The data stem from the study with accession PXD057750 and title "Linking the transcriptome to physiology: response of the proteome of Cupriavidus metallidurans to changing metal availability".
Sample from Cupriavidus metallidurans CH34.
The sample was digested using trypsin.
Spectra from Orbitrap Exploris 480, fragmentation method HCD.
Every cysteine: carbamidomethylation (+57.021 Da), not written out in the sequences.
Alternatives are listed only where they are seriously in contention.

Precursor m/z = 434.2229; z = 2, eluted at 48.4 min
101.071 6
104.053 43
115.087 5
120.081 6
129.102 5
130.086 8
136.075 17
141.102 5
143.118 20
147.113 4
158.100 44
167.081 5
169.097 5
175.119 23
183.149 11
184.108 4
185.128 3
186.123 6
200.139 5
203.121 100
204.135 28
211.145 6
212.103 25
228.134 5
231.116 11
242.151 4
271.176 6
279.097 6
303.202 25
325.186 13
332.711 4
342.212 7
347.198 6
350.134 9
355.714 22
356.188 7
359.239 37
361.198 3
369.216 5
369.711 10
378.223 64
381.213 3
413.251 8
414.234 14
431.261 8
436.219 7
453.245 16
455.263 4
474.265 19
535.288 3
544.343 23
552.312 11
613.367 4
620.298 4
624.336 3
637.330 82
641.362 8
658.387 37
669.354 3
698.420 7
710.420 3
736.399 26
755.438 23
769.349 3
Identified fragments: y_1 +R at 175.119, y_3 +AL at 359.239, y_4 +D at 474.265, y_5 +Y at 637.330, y_6 +V at 736.399, b_2 +MV at 231.116, y_2-NH3 at 271.176, y_3-NH3 at 342.212, y_5-NH3 at 620.298, a_2 at 203.121, int(YDA) at 350.134, imm. M at 104.053, imm. Y at 136.075
Call: MVYDALR [0.99]
Mods: none; Chemical formula: C38H62N10O11S; Mass error: -0.9 ppm; Backbone bonds with an ion: 5 of 6; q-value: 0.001; Protein's organism: Cupriavidus metallidurans; Neutral mass: 866.431 Da; Residues whose order the peaks leave open: A5-L6